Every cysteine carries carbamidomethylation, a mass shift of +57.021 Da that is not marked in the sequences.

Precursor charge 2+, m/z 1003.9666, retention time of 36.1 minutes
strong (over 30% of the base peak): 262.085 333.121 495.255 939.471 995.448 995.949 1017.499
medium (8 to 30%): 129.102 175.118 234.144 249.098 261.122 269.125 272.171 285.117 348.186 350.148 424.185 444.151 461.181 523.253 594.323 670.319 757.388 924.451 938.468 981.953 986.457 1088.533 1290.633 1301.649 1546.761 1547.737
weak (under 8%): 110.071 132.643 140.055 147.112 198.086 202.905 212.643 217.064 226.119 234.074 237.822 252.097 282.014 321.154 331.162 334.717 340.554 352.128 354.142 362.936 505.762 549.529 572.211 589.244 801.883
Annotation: 147.112 (y1+ +K), 234.144 (y2+ +S), 348.186 (y3+ +N), 495.255 (y4+ +F), 594.323 (y5+ +V), 757.388 (y6+ +Y), 1017.499 (y8+ +PY), 1088.533 (y9+ +A), 1290.633 (y11+ +TT), 1546.761 (y14+ +GAQ), 262.085 (b2+ +M[+15.9949]N), 333.121 (b3+ +A), 461.181 (b4+ +Q), 589.244 (b6+ +GA), 129.102 (y1-H2O+), 331.162 (y3-NH3+), 198.086 (b2-CH4SO+), 269.125 (b3-CH4SO+), 444.151 (b4-NH3+), 572.211 (b6-NH3+), 995.448 (precursor-NH3++), 261.122 (int PY), 424.185 (int PYY), 523.253 (int PYYV), 670.319 (int PYYVF), 995.949 (precursor-NH3++ isotope)
Peptide matches: {"M[+15.9949]NAQGAQTTAPYYVFNSK": "almost certain, 99%"}
Modifications: oxidation on M1
Elemental formula: C88H131N23O29S
Bonds covered: 13 of 17
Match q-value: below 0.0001
Neutral mass: 2005.919 Da
Residues the ladder does not order: M1-N2, G5-A6, P11-Y12

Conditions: The specimen is from Prevotella intermedia ATCC 25611 = DSM 20706. Recorded for this sample: strain: ATCC 25611; medium: brain-heart infusion and tryptic soy broth with hemin, vitamin K and cysteine; time: 24 h growth. Protease used: trypsin. The mass spectrometer was Orbitrap Fusion Lumos.